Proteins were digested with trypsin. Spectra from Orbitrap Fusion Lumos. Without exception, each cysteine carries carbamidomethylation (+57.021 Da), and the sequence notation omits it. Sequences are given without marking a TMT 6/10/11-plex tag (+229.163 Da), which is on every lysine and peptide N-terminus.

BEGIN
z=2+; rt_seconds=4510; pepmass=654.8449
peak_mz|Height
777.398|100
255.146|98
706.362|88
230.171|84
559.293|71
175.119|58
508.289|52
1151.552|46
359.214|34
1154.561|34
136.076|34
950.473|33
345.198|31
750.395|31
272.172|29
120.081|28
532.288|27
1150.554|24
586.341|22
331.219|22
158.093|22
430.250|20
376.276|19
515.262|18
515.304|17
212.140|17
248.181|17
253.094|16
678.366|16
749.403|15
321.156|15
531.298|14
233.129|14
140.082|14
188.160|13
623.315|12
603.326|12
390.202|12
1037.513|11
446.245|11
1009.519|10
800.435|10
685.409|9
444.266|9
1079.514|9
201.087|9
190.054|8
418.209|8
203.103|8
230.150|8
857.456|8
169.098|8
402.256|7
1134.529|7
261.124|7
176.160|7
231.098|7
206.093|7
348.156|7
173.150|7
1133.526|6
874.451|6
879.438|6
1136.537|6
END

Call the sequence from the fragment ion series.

The precursor has m/z 654.8449 and charge 2+, which gives a neutral mass of 1307.675 Da.

y ions read from the C-terminal end; the starting point is water plus a proton (19.018):
y1 175.119: +156.101 = R
y2 272.172: +97.053 = P
y4 532.288: +260.116 = a gap (could be L/I + M(+15.99), or P + Y, in either order)
y5 603.326: +71.038 = A
y6 750.395: +147.069 = F
y7 879.438: +129.043 = E
y8 950.473: +71.035 = A
From the last y ion up to MH+: 358.21 = E with the terminal +229.16

b series (read from the N-terminus; start 1.007, a proton):
b1 359.214: +358.207 = E with the terminal +229.16
b2 430.250: +71.036 = A
b3 559.293: +129.043 = E
b4 706.362: +147.069 = F
b5 777.398: +71.036 = A
b6 874.451: +97.053 = P
b7 1037.513: +163.062 = Y
Step from the final b ion to the whole peptide (MH+ - H2O): 253.16 = a gap (could be P + R, in either order)

For the matched peptide, EAEFAPYPR, the calculated mass is 1307.671 Da.

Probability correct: 99%
Ions assigned: y1 +R = 175.119, y2 +P = 272.172, y4 +PY = 532.288, y5 +A = 603.326, y6 +F = 750.395, y7 +E = 879.438, y8 +A = 950.473, b1 +E = 359.214, b2 +A = 430.250, b3 +E = 559.293, b4 +F = 706.362, b5 +A = 777.398, b6 +P = 874.451, b7 +Y = 1037.513, y1-NH3 = 158.093, y2-NH3 = 255.146, y3-NH3 = 418.209, y4-NH3 = 515.262, a1 = 331.219, a2 = 402.256, a3 = 531.298, a4 = 678.366, a5 = 749.403, a7 = 1009.519, int AP = 169.098, int AE = 201.087, int PY-CO = 233.129, int PY = 261.124, int AEF = 348.156, immonium F = 120.081, immonium Y = 136.076, intact tag = 230.171